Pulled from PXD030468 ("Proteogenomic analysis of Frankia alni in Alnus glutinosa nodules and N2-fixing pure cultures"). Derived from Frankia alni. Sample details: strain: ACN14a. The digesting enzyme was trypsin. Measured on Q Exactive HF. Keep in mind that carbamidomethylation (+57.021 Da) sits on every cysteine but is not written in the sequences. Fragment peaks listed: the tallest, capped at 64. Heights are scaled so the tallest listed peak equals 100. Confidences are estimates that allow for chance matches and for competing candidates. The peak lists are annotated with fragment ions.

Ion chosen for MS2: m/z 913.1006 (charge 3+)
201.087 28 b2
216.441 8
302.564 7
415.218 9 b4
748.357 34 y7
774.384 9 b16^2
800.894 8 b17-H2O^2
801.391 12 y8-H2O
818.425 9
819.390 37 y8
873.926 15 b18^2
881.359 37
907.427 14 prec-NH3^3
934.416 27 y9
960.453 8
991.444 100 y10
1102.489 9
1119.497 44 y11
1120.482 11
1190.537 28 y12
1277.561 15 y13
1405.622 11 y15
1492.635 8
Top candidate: AELTKTDKGETASGASAQGDAGSAQTER
Chance of being right: 90%
Alternatives: none
Molecular formula: C108H181N35O48
Bond coverage: 10 of 27
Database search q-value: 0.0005
Organism: Frankia alni
Neutral mass: 2736.280 Da
Order taken from the database: A1-E2, L3-T4, K5-S13, G14-A15, G22-R28